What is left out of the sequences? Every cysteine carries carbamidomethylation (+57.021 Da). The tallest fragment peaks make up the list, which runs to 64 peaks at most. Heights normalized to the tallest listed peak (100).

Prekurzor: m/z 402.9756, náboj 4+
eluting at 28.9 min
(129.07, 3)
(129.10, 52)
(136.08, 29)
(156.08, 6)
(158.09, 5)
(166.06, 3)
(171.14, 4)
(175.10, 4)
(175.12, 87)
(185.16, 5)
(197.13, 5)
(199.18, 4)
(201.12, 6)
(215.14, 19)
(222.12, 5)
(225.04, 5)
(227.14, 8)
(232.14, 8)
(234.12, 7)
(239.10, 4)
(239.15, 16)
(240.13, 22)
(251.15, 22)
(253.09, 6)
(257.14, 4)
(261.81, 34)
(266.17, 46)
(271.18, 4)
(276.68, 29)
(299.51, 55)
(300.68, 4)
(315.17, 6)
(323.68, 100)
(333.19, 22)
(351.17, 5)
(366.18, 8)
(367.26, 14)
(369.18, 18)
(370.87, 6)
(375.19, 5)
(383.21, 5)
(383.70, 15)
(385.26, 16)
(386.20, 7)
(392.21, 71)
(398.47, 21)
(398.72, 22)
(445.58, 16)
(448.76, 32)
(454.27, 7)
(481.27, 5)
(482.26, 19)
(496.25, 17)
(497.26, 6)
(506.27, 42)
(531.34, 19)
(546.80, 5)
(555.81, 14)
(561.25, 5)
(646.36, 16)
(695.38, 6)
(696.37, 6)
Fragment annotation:
mz,ion
175.12,y1
531.34,y4
266.17,y4++
646.36,y5
323.68,y5++
392.21,y6++
261.81,y6+++
448.76,y7++
299.51,y7+++
506.27,y8++
555.81,y9++
370.87,y9+++
386.20,b3
482.26,b8++
158.09,y1-NH3
315.17,y5-NH3++
383.21,y6-H2O++
383.70,y6-NH3++
497.26,y8-H2O++
546.80,y9-H2O++
239.15,b2-H2O
240.13,b2-NH3
369.18,b3-NH3
481.27,b4-H2O
695.38,b6-H2O
398.47,p-H2O++++
398.72,p-NH3++++
201.12,int(SL)
251.15,int(LH)
253.09,int(HN[+0.9840])
366.18,int(DLH)
Proposed sequence: QKEIVDLHN[+0.9840]SLRR
Est. probability: 99%
PTMs: deamidation on N9
Theoretical neutral mass: 1607.8744 Da
Precursor mass error: -0.7 ppm
Intensity explained: 70%
Cleavages seen: 8 of 12
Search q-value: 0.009
Stretches of unproven order: Q1-E3, S10-R12

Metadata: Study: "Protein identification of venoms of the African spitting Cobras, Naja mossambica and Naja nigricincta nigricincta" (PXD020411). Organisms in this study: Naja mossambica and Naja nigricincta nigricincta. Proteomic identification of the crude venoms of two southern African spitting cobras, Naja mossambica and Naja nigricincta nigricincta. Venoms were analysed after silver-stained or unstained SDS-PAGE with in-gel digestion, after acetonitrile precipitation with in-solution digestion, or without digestion; unstained gel samples were re-run with precursor exclusion lists to increase identifications. Sample details: material: venom; extract: unstained SDS-PAGE, in-gel trypsin digestion; method: DDA re-run with precursor exclusion list. Digest: trypsin.